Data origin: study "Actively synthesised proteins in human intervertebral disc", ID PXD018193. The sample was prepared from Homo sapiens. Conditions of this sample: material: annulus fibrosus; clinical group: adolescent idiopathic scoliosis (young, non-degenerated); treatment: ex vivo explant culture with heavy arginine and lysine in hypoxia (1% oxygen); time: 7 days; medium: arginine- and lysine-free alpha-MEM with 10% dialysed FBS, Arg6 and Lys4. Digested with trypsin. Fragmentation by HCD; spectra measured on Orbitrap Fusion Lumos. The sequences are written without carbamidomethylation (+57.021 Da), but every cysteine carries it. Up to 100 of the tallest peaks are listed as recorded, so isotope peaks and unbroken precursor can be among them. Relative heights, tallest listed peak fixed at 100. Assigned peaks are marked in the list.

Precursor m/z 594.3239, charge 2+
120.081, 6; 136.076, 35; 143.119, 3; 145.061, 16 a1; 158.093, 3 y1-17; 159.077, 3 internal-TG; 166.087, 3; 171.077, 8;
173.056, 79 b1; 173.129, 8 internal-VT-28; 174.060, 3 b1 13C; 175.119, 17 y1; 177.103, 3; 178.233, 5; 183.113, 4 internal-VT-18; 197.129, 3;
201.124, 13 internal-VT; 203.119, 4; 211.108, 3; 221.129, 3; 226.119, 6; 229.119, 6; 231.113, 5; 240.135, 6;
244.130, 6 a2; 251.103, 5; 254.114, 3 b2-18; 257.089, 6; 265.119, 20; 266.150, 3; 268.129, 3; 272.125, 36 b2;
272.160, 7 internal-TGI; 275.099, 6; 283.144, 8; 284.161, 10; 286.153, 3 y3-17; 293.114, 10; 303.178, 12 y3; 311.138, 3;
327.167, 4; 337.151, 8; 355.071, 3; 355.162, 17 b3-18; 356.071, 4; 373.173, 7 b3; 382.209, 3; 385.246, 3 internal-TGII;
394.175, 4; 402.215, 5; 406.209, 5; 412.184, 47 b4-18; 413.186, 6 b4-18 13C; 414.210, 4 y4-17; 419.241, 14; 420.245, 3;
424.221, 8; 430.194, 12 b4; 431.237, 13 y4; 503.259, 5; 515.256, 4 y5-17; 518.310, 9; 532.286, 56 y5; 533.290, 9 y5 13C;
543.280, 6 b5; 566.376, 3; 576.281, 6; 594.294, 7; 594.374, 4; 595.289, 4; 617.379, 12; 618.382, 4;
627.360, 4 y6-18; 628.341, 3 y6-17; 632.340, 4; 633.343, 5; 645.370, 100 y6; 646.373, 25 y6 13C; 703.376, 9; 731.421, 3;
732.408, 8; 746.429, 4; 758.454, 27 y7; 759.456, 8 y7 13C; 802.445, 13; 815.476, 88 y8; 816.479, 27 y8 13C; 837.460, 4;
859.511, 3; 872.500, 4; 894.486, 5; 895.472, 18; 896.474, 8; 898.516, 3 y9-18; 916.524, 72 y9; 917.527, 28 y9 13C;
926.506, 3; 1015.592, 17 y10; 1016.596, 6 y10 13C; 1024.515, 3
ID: [+43.0058]-EVTGIITQGAR
P(correct): 90%
Mods: carbamylation on the N-terminus
Chemical formula: C49H86N16O18
Precursor error: +2.2 ppm
Bonds covered: 9 of 10
Precursor neutral mass: 1186.633 Da